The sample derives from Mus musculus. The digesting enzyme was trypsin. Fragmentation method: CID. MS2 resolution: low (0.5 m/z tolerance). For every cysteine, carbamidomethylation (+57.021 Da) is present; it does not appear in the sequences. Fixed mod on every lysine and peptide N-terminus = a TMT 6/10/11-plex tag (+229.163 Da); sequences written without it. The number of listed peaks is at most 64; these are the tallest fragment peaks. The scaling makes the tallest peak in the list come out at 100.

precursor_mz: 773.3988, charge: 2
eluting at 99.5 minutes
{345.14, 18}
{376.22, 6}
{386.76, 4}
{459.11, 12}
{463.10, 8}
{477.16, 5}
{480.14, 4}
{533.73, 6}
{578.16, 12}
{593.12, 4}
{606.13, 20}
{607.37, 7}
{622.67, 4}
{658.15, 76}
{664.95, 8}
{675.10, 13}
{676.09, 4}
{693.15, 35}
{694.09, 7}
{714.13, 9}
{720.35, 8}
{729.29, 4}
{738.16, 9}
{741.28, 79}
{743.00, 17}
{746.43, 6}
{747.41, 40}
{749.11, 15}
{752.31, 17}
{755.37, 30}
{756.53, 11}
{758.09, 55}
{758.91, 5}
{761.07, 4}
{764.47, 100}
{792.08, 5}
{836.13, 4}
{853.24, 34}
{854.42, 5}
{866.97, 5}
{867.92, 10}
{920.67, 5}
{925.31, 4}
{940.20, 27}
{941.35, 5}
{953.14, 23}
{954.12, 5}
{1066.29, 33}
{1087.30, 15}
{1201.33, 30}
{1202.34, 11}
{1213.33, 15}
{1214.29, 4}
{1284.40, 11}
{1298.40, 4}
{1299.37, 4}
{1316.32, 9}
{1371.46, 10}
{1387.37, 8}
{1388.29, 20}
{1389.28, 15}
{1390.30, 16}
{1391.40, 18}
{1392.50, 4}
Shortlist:
- DNFSPYLFASR [confident]
Precursor error: +0.3 ppm; Intensity explained: 47%; Bonds covered: 9 of 10; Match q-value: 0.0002; Measured neutral mass: 1544.783 Da; Stretches of unproven order: P5-Y6
Peak assignments: y4 (480.14), y5 (593.12), y7 (853.24), y8 (940.20), y9 (1087.30), y10 (1201.33), b1 (345.14), b2 (459.11), b3 (606.13), b4 (693.15), b6 (953.14), b7 (1066.29), b8 (1213.33), b9 (1284.40), b10 (1371.46), y4-NH3 (463.10), y6-H2O (738.16), y7-NH3 (836.13), b4-H2O (675.10), a3 (578.16), a6 (925.31), prec-H2O^2 (764.47), b4 M+1 (694.09), y7 M+1 (854.42), y8 M+1 (941.35), b6 M+1 (954.12), y10 M+1 (1202.34), b8 M+1 (1214.29)